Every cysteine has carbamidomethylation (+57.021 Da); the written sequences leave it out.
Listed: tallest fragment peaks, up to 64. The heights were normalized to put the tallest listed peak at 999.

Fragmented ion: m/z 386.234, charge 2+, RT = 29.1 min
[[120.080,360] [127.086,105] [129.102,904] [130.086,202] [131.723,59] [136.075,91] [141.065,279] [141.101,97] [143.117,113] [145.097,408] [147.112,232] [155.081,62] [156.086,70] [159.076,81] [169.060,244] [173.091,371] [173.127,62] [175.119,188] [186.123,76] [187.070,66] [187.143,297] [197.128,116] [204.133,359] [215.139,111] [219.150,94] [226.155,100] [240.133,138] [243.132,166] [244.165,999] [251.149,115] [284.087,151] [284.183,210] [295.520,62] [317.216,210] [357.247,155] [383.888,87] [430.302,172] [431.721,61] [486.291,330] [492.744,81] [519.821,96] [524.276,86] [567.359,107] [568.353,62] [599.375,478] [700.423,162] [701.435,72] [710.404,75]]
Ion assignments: 147.112 [y1 +K] | 244.165 [y2 +P] | 357.247 [y3 +L] | 486.291 [y4 +E] | 599.375 [y5 +I] | 700.423 [y6 +T] | 173.091 [b2 +AT] | 129.102 [y1-H2O] | 130.086 [y1-NH3] | 226.155 [y2-H2O] | 155.081 [b2-H2O] | 145.097 [a2]
Match: ATIELPK 99%
Modifications: none; Monoisotopic mass: 770.4538 Da; Bonds covered: 6 of 6; Source protein: Target of rapamycin complex subunit lst8 (mlst-8, P91040); Residues: 117-123; Measured neutral mass: 770.453 Da; Residues the ladder does not order: none

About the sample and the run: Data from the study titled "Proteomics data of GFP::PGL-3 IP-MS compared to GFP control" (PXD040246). organism=Caenorhabditis elegans. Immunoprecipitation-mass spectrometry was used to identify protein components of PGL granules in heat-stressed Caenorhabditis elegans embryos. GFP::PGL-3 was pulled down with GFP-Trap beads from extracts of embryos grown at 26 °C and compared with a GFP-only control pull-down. Experimental condition: material: embryos; treatment: heat stress (26 °C); extract: GFP-Trap immunoprecipitation. Protease: trypsin. These are HCD spectra acquired on Orbitrap Exploris 480.